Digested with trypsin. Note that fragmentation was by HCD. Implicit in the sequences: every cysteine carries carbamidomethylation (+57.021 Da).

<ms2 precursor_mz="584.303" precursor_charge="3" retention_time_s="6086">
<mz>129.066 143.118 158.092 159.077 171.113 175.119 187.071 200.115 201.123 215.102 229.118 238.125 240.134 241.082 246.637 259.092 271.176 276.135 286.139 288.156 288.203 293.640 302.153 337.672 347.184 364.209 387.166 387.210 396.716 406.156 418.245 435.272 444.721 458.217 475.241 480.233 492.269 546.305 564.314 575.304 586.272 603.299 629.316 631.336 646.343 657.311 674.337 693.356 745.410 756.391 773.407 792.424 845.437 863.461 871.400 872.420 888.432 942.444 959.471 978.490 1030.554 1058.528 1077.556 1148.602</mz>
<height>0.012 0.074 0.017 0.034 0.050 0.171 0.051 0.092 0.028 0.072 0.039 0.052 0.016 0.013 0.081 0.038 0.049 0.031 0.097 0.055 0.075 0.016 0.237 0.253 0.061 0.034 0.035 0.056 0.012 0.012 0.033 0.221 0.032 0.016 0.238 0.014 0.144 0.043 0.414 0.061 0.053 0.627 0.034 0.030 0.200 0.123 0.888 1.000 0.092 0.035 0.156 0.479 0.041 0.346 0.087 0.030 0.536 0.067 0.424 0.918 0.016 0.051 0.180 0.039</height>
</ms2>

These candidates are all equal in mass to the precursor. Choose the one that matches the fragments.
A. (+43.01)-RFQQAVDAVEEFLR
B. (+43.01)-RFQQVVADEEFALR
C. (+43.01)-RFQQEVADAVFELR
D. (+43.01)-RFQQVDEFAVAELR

The answer is (+43.01)-RFQQAVDAVEEFLR, option A. Per candidate, the matched b and y ions number 25 for A, 9 for B, 10 for C and 9 for D.

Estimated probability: 99%
Annotation:
int(AV-CO): 143.118
y1-NH3: 158.092
int(DA-CO): 159.077
int(AV): 171.113
y1: 175.119
int(DA): 187.071
b1: 200.115
int(VD): 215.102
b3-H2O++: 229.118
b3++: 238.125
int(EE-H2O): 241.082
int(EE): 259.092
y2-NH3: 271.176
int(FQ): 276.135
int(AVD): 286.139
y2: 288.203
b4-NH3++: 293.640
b4++: 302.153
b5++: 337.672
b2: 347.184
b6++: 387.210
y6++: 396.716
y3-NH3: 418.245
y3: 435.272
b7++: 444.721
b3-NH3: 458.217
b3: 475.241
y4-H2O: 546.305
y4: 564.314
a4: 575.304
b4-NH3: 586.272
b4: 603.299
a5: 646.343
b5-NH3: 657.311
b5: 674.337
y5: 693.356
a6: 745.410
b6: 773.407
y6: 792.424
y7: 863.461
b7-NH3: 871.400
b7: 888.432
b8-NH3: 942.444
b8: 959.471
y8: 978.490
b9: 1058.528
y9: 1077.556
y10: 1148.602